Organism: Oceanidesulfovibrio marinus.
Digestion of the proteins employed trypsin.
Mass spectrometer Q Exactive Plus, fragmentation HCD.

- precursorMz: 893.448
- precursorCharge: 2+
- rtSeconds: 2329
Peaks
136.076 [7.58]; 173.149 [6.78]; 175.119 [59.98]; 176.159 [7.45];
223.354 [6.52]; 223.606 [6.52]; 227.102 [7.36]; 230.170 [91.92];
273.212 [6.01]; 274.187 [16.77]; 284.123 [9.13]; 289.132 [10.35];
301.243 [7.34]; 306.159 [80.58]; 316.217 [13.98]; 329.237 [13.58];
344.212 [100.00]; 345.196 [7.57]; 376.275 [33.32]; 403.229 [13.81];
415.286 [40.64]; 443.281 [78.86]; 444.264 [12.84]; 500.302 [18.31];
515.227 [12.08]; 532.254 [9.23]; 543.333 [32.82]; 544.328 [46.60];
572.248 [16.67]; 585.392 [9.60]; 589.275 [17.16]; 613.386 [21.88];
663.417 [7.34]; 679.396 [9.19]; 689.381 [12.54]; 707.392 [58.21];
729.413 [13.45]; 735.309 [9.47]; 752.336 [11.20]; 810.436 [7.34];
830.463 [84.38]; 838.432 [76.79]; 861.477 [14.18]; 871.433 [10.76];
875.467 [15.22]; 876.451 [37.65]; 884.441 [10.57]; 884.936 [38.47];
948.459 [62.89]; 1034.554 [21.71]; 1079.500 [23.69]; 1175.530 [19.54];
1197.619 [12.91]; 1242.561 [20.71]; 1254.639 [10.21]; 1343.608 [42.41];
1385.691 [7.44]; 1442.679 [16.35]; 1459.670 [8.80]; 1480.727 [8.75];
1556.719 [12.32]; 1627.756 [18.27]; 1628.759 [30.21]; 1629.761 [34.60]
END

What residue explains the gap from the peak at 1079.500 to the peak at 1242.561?
A residue mass of 163.063, that of tyrosine (Y), matches the observed gap of 163.061.

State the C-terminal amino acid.
Arginine, R.

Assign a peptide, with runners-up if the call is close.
{"[+229.1629]-NVTYMPVYGPEMR": "99%"}

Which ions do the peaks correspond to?
y1 +R: 175.119
y2 +M: 306.159
y4 +PE: 532.254
y5 +G: 589.275
y6 +Y: 752.336
y8 +PV: 948.459
y9 +M: 1079.500
y10 +Y: 1242.561
y11 +T: 1343.608
y12 +V: 1442.679
b1 +[+229.1629]-N: 344.212
b2 +V: 443.281
b3 +T: 544.328
b4 +Y: 707.392
b5 +M: 838.432
b7 +PV: 1034.554
b8 +Y: 1197.619
b9 +G: 1254.639
b11 +PE: 1480.727
y2-NH3: 289.132
y4-NH3: 515.227
y5-NH3: 572.248
y6-NH3: 735.309
b4-H2O: 689.381
a1: 316.217
a2: 415.286
a4: 679.396
a5: 810.436
p-H2O 2+: 884.441
p-NH3 2+: 884.936
int(PE): 227.102
int(GPE): 284.123
immonium Y: 136.076
intact tag: 230.170

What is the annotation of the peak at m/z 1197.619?
The signal at m/z 1197.619 corresponds to b8, namely the first 8 residues (NVTYMPVY), charge 1+.

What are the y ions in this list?
y1, y2, y4, y5, y6, y8, y9, y10, y11 and y12.